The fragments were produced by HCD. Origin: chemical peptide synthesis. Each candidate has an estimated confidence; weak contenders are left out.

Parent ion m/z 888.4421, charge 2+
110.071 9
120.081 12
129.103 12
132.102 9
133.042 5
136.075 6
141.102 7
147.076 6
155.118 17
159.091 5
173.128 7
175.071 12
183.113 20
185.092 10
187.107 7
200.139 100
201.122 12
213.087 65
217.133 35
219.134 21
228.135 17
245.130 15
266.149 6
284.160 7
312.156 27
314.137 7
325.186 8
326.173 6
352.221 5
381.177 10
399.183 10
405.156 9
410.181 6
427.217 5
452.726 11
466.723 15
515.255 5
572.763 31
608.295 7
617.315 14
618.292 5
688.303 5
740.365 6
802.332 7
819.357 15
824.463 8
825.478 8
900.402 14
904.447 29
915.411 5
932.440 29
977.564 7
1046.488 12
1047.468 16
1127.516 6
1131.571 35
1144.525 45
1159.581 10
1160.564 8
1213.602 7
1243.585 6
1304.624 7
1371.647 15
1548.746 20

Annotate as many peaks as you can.
y1: 132.102
y2: 219.134
y6: 617.315
y12: 1304.624
y14: 1548.746
b2: 228.135
b3: 325.186
b8: 932.440
b8++: 466.723
b9: 1046.488
b10: 1159.581
b12: 1371.647
y2-H2O: 201.122
b8-NH3: 915.411
a2: 200.139
a8: 904.447
a10: 1131.571
internal PDV: 312.156
internal LPD: 326.173
internal PFC[+57.0215]: 405.156
imm(F): 120.081
imm(C(cam)): 133.042

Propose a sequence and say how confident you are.
  NLPFC[+57.0215]GRSNLPDVSSL (confidence 99%)

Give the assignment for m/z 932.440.
Identity of m/z 932.440: b8 - the first 8 residues (NLPFCGRS), charge 1+.

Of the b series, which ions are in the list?
b2, b3, b8, b9, b10 and b12.

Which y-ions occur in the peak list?
y1, y2, y6, y12 and y14.